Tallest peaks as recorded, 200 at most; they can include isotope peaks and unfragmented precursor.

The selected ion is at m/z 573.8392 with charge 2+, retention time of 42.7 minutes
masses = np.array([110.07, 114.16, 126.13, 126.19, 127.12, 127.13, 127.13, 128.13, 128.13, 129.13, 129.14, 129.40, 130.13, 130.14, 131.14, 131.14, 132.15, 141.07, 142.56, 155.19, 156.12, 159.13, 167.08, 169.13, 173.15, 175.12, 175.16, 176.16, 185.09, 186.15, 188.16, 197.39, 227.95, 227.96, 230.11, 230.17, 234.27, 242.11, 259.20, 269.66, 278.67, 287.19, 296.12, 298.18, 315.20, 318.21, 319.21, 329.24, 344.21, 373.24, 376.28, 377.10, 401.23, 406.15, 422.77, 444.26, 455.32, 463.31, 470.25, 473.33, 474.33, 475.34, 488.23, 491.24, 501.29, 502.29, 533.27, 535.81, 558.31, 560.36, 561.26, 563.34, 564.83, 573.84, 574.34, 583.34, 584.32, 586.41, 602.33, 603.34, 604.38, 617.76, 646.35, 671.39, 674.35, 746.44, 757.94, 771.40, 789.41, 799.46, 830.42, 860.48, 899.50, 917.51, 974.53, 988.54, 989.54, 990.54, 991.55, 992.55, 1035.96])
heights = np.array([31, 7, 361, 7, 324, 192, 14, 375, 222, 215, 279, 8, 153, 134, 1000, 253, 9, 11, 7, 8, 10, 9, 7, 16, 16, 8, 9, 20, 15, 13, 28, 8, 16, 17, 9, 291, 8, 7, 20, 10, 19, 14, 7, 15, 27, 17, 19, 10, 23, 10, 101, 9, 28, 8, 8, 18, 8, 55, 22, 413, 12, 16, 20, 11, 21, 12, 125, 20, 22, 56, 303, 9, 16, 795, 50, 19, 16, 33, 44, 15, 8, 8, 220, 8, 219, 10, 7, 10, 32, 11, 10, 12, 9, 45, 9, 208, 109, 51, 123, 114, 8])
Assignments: y1 at 376.28 | y2 at 473.33 | y3 at 586.41 | y4 at 746.44 | y6 at 860.48 | b1 at 287.19 | b2 at 344.21 | b3 at 401.23 | b4 at 561.26 | b5 at 674.35 | b6 at 771.40 | a1 at 259.20 | a3 at 373.24 | a4 at 533.27 | a5 at 646.35 | prec-H2O(2+) at 564.83 | prec(2+) at 573.84 | cleaved tag at 230.17 | tag reporter at 126.13 | tag reporter at 127.12 | tag reporter at 127.13 | tag reporter at 127.13 | tag reporter at 128.13 | tag reporter at 128.13 | tag reporter at 129.13 | tag reporter at 129.14 | tag reporter at 130.13 | tag reporter at 130.14 | tag reporter at 131.14 | tag reporter at 131.14 | tag reporter+i at 132.15 | y2+i at 474.33 | prec(2+)+i at 574.34
Top candidate: [+229.1629]-GGGC[+57.0215]IPK[+229.1629]
Match confidence: secure
Modifications: a TMT 6/10/11-plex tag on the N-terminus, carbamidomethylation on C4 and a TMT 6/10/11-plex tag on K7; Formula: C44[13C]8H89N11[15N]2O13S; Calculated mass: 1145.6633 Da; Explained intensity: 80%; Bonds covered: 6 of 6; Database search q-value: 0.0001; Species: Drosophila melanogaster; Neutral mass: 1145.664 Da; Residues whose order the peaks leave open: none

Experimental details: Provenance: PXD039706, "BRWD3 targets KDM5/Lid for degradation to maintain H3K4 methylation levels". The sample was prepared from Drosophila melanogaster. Conditions of this sample: material: embryos; time: 18-24 h after egg laying; extract: anti-HA immunoprecipitation; mixed conditions: BRWD3-HA IP and Oregon-R control IP, 3 replicates each. enzyme=trypsin. Instrument and fragmentation method: Orbitrap Fusion, HCD.